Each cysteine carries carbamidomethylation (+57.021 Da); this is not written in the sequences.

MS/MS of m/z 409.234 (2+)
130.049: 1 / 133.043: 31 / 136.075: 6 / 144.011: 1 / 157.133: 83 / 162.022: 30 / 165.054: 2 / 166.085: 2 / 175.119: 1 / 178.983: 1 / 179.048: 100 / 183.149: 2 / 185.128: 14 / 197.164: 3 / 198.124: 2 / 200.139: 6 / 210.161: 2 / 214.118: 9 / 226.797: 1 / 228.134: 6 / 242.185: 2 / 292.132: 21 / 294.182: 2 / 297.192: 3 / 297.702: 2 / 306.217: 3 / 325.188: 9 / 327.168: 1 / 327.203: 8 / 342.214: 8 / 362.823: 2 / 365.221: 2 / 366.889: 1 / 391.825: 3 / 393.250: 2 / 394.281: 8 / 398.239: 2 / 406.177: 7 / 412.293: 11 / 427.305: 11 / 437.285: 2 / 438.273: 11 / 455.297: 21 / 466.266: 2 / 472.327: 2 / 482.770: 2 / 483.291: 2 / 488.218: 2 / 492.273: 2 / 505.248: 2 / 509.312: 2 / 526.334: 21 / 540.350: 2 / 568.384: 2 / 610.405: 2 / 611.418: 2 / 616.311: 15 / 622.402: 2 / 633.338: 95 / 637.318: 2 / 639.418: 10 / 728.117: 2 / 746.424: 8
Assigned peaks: {"immonium C(cam)": 133.043, "a2": 157.133, "y1": 179.048, "b2": 185.128, "internal-NL-CO": 200.139, "internal-VN": 214.118, "internal-NL": 228.134, "internal-IK": 242.185, "y2": 292.132, "internal-VNL": 327.203, "internal-KVN": 342.214, "b4-H2O": 394.281, "y3": 406.177, "b4": 412.293, "internal-IKVN": 455.297, "y4-NH3": 488.218, "y4": 505.248, "b5-NH3": 509.312, "b5": 526.334, "y5-NH3": 616.311, "y5": 633.338, "b6": 639.418, "y6": 746.424}
Shortlist:
#1 AIKVNLC [very strong]
Modified residues: only the fixed ones; Elemental formula: C35H64N10O10S; Intensity explained: 78%; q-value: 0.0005; Protein match: ADAMTS-like protein 2 (Adamtsl2, Q7TSK7); Location: 933-939; Measured neutral mass: 816.453 Da; Termini: one end was not made by the enzyme

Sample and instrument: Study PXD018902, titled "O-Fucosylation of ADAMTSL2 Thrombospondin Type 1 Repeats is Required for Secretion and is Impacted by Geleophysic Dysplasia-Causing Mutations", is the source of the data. Derived from Mus musculus. Experimental condition: strain: HEK293T (expression host); material: purified recombinant ADAMTSL2-Myc-6xHis protein. Digested with chymotrypsin. Acquisition: HCD on Q Exactive.